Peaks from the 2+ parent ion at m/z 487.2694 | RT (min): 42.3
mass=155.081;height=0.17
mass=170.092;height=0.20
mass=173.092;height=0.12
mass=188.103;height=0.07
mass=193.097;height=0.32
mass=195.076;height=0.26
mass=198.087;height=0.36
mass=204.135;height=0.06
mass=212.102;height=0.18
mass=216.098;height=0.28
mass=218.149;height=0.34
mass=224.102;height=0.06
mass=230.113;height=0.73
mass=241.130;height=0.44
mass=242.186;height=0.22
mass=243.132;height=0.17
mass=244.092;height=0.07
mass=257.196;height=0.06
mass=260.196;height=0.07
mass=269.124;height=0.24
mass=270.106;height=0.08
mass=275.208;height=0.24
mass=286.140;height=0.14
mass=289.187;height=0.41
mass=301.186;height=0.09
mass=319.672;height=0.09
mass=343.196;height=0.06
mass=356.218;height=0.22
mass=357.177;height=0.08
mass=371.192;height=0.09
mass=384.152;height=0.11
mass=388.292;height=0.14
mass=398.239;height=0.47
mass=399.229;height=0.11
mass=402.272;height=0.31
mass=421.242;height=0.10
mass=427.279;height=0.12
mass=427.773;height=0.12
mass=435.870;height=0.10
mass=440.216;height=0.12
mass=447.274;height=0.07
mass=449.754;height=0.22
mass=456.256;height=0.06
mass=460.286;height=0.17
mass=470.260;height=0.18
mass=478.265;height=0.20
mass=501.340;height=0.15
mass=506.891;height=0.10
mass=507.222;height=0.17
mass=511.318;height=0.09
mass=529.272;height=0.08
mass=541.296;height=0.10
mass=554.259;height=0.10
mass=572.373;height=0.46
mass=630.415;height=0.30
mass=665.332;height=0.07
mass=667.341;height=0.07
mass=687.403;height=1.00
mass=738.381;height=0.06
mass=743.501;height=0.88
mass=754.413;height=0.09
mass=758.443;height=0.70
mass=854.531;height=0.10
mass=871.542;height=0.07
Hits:
#1 GGTADAVLAAK - high
Mods: none | Calculated mass: 972.5240 Da | Cleavages seen: 7 of 10 | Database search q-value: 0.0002 | Organism: Aquifex aeolicus
Ions assigned: y2 218.149; y3 289.187; y4 402.272; y5 501.340; y6 572.373; y7 687.403; y8 758.443; b3 216.098; y9-H2O²⁺ 421.242; y10-H2O²⁺ 449.754; b3-H2O 198.087; b4-H2O 269.124; b5-H2O 384.152; b7-H2O 554.259; b8-H2O 667.341; b9-H2O 738.381; a3 188.103; p-H2O²⁺ 478.265; internal-GTA-H2O 212.102; internal-GTA 230.113; internal-DAV 286.140; internal-ADAV 357.177

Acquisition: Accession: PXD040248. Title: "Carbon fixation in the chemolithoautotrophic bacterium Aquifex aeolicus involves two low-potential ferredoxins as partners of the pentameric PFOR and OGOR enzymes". Sample species: Aquifex aeolicus. Shotgun proteomic profiling of the chemolithoautotrophic hyperthermophile Aquifex aeolicus grown on hydrogen, thiosulfate and CO2, to check which carbon fixation enzymes (reverse TCA cycle, putative Wood-Ljungdahl-like pathway) are produced. These two runs are duplicate total-protein extracts prepared with the S-Trap method; there is no experimental contrast. Recorded for this sample: strain: VF5; material: cells; medium: SME mineral medium with H2/CO2 and thiosulfate; time: late exponential phase; extract: soluble fraction. Protease used: trypsin. The mass spectrometer used was Q Exactive, with HCD as the fragmentation method.